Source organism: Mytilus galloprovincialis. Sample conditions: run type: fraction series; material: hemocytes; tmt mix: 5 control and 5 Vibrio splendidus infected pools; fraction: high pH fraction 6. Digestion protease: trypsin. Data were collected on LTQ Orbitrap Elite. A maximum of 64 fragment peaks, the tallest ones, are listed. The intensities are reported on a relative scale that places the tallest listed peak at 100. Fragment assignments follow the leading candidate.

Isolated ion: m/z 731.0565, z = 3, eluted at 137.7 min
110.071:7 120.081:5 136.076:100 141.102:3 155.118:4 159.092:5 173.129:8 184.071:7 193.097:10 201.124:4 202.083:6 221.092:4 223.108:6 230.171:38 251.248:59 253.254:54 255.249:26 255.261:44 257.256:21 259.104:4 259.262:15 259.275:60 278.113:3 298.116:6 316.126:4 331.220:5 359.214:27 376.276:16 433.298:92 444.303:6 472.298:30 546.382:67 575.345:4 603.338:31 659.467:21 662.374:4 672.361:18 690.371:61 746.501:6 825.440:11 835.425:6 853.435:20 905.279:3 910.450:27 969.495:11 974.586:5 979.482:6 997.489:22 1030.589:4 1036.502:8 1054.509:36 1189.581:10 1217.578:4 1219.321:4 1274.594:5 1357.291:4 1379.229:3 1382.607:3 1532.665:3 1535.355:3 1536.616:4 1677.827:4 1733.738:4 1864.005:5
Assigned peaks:
m/z 376.276: y1
m/z 433.298: y2
m/z 546.382: y3
m/z 659.467: y4
m/z 746.501: y5
m/z 974.586: y8
m/z 359.214: b1
m/z 472.298: b2
m/z 603.338: b3
m/z 690.371: b4
m/z 853.435: b5
m/z 910.450: b6
m/z 997.489: b7
m/z 1054.509: b8
m/z 1217.578: b9
m/z 1274.594: b10
m/z 672.361: b4-18
m/z 835.425: b5-18
m/z 979.482: b7-18
m/z 1036.502: b8-18
m/z 331.220: a1
m/z 444.303: a2
m/z 575.345: a3
m/z 662.374: a4
m/z 825.440: a5
m/z 969.495: a7
m/z 1189.581: a9
m/z 173.129: int SL-28
m/z 184.071: int NS-18
m/z 193.097: int YG-28
m/z 201.124: int SL
m/z 202.083: int NS
m/z 221.092: int YG
m/z 259.104: int GNS
m/z 278.113: int GYG
m/z 316.126: int GGNS
m/z 136.076: imm(Y)
m/z 230.171: whole tag
Candidates:
#1 [+229.1629]-EIMSYGSGYGGNSLLGK[+229.1629] (firm, 99%)
PTMs: a TMT 6/10/11-plex tag on the N-terminus and a TMT 6/10/11-plex tag on K17 | Molecular formula: C91[13C]8H157N21[15N]2O30S | Theoretical neutral mass: 2190.1396 Da | Matched intensity: 68% | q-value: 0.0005 | Protein: phosphoenolpyruvate carboxykinase (GTP) (MGAL_10B018446, A0A8B6CG53) | Order not shown by the fragments: G11-N12